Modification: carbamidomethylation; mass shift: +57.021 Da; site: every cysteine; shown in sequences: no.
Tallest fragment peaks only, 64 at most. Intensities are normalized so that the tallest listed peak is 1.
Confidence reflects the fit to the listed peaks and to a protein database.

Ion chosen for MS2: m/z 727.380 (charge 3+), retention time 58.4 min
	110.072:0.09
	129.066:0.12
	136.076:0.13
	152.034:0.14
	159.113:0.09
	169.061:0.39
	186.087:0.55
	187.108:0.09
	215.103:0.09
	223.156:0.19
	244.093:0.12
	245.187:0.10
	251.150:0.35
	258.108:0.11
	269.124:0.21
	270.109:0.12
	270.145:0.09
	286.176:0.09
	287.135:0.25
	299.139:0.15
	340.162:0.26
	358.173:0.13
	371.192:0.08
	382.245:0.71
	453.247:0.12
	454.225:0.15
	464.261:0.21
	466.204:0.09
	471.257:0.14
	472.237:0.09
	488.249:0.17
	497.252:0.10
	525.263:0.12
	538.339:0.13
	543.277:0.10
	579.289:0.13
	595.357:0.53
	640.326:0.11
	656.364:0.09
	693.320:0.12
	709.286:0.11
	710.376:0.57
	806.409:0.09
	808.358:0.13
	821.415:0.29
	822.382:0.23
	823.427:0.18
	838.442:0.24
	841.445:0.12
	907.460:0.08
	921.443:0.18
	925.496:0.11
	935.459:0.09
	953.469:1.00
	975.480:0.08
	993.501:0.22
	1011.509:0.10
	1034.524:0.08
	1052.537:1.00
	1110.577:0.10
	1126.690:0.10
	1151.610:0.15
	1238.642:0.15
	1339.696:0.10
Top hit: GQTAIDAALTSVVDQDGGVHIL - 99%
Mods: none
Chemical formula: C93H154N26O34
Theoretical neutral mass: 2179.1121 Da
Share of listed intensity explained: 69%
Cleavages seen: 14 of 21
Species: Homo sapiens
Precursor neutral mass: 2179.118 Da
Residues the ladder does not order: G1-Q2, D6-L9, Q15-D16, G18-V19
Fragment assignments: y2 +IL (245.19) | y3 +H (382.25) | y5 +GV (538.34) | y6 +G (595.36) | y8 +QD (838.44) | y9 +D (953.47) | y10 +V (1052.54) | y11 +V (1151.61) | y12 +S (1238.64) | y13 +T (1339.70) | b2 +GQ (186.09) | b3 +T (287.14) | b4 +A (358.17) | b5 +I (471.26) | b9 (841.45) | y8-NH3 (821.42) | y9-H2O (935.46) | y10-H2O (1034.52) | b2-NH3 (169.06) | b3-H2O (269.12) | b3-NH3 (270.11) | b4-H2O (340.16) | b5-H2O (453.25) | b5-NH3 (454.23) | b9-H2O (823.43) | b11-H2O (1011.51) | b12-H2O (1110.58) | int(SV-CO) (159.11) | int(SV) (187.11) | int(VD) (215.10) | int(HI-CO) (223.16) | int(DQ) (244.09) | int(HI) (251.15) | int(DAA) (258.11) | int(TAI) (286.18) | int(AIDA) (371.19) | H immonium (110.07)

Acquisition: Source organism: Homo sapiens. Peptide fragmentation: HCD.